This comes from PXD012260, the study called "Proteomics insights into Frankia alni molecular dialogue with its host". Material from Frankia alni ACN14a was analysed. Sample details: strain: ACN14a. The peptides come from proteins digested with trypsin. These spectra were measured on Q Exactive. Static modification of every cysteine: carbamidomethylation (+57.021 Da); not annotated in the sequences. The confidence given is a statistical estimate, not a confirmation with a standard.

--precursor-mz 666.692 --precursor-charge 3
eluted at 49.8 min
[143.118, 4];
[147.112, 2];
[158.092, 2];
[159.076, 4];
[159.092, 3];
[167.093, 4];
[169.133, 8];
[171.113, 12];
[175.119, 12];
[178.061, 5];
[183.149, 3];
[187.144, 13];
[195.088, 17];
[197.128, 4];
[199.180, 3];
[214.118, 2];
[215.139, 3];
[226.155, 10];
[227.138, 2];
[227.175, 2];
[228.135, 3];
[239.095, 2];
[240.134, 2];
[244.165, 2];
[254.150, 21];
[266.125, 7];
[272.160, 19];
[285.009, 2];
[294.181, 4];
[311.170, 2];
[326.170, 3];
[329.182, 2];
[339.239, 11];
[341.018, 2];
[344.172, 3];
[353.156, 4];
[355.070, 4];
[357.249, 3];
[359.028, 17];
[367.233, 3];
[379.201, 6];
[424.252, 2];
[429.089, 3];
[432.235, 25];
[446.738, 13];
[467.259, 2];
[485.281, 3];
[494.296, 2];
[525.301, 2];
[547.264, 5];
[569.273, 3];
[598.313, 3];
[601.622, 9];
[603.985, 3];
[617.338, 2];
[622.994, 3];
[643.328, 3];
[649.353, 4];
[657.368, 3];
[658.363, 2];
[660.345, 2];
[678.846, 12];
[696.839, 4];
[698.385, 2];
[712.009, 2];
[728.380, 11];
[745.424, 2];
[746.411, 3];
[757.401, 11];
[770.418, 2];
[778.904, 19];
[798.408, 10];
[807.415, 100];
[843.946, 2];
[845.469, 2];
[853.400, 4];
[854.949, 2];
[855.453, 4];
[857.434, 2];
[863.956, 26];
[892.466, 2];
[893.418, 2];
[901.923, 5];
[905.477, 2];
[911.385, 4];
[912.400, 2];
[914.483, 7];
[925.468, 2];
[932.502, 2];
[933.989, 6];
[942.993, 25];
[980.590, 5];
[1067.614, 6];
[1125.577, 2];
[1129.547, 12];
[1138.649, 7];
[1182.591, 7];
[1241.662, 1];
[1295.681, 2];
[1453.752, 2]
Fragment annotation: 175.119: y1 | 432.235: y3 | 547.264: y4 | 660.345: y5 | 757.401: y6 | 379.201: y6++ | 1129.547: y10 | 643.328: y11++ | 678.846: y12++ | 728.380: y13++ | 778.904: y14++ | 807.415: y15++ | 863.956: y16++ | 914.483: y17++ | 942.993: y18++ | 171.113: b2 | 272.160: b3 | 1241.662: b13 | 158.092: y1-NH3 | 344.172: y2-NH3 | 798.408: y15-H2O++ | 854.949: y16-H2O++ | 905.477: y17-H2O++ | 933.989: y18-H2O++ | 254.150: b3-H2O | 367.233: b4-H2O | 424.252: b5-H2O | 525.301: b6-H2O | 143.118: a2 | 244.165: a3 | 159.076: GT internal | 187.144: TL-CO internal | 197.128: TL-H2O internal | 215.139: TL internal | 326.170: PID internal | 329.182: GTLG internal | 159.092: Imm-W | 855.453: y16-H2O++ isotope
Best hit: LGTLGTVARPSGMPIDAWR
Reliability: 99%
Mods: none | Formula: C88H144N26O25S | Calculated mass: 1997.0517 Da | Cleavages seen: 14 of 18 | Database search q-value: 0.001 | Protein match: Molecular chaperone Hsp18 (Small heat shock protein) (Hsp18, Q0RIJ5) | Protein positions: 19-37 | Organism: Frankia alni | Measured neutral mass: 1997.054 Da | Peptide ends: one end was not made by the enzyme | Order not shown by the fragments: P10-M13, A17-W18